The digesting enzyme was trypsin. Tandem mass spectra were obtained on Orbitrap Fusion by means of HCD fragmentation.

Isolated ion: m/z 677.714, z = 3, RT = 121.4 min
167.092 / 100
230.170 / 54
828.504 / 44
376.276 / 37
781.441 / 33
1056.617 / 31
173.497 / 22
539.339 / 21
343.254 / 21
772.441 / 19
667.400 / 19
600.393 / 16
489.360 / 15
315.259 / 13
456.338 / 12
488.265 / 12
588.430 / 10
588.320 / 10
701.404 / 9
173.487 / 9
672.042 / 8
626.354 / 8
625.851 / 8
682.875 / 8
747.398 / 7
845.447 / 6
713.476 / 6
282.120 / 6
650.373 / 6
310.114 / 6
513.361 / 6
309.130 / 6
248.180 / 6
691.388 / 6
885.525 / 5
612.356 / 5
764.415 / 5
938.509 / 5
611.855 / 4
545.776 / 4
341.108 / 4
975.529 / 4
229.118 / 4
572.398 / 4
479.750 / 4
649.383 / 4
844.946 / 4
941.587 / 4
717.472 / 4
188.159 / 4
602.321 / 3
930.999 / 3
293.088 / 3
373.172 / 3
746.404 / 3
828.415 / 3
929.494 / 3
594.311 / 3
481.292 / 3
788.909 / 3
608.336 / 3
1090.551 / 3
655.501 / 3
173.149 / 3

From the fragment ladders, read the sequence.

The precursor m/z of 677.714 at charge 3+ translates to a neutral mass of 2030.120 Da.

y series, reading in from the C-terminus, initial value water plus a proton (19.018):
y1 376.276: +357.258 = K(+229.16)
y2 539.339: +163.063 = Y
y3 667.400: +128.061 = Q
y4 781.441: +114.041 = N
y5 975.529: +194.088 = H(+57.02)
y6 1090.551: +115.022 = D
The gap from the last y ion to the whole peptide (MH+) is 940.58, which corresponds to a gap, not read here

b series read N-terminus first; origin at a proton (1.007):
b1 343.254: +342.247 = L/I with the terminal +229.16
b2 456.338: +113.084 = L/I
b3 513.361: +57.023 = G
b4 600.393: +87.032 = S
b5 713.476: +113.083 = L/I
b6 828.504: +115.028 = D
b7 941.587: +113.083 = L/I
b8 1056.617: +115.030 = D

With a calculated mass of 2030.120 Da, (+229.16)-LLGSLDIDH(+57.02)NQYK(+229.16) is the matched peptide. Telling L from I takes more than these masses.

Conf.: probable
Fragment assignments:
229.12 internal-LD
230.17 cleaved tag
282.12 internal-DH(+57.02)-CO
309.13 internal-H(+57.02)N
310.11 internal-DH(+57.02)
315.26 a1+
343.25 b1+
373.17 internal-GSLD
376.28 y1+
456.34 b2+
479.75 y5-NH3++
488.27 y5++
513.36 b3+
539.34 y2+
545.78 y6++
572.40 a4+
600.39 b4+
602.32 y7++
625.85 b9++
626.35 b9++ 13C
649.38 y3-H2O+
650.37 y3-NH3+
667.40 y3+
672.04 precursor-NH3+++
682.88 b10++
713.48 b5+
764.42 y4-NH3+
781.44 y4+
828.50 b6+
844.95 y12++
845.45 y12++ 13C
941.59 b7+
975.53 y5+
1056.62 b8+
1090.55 y6+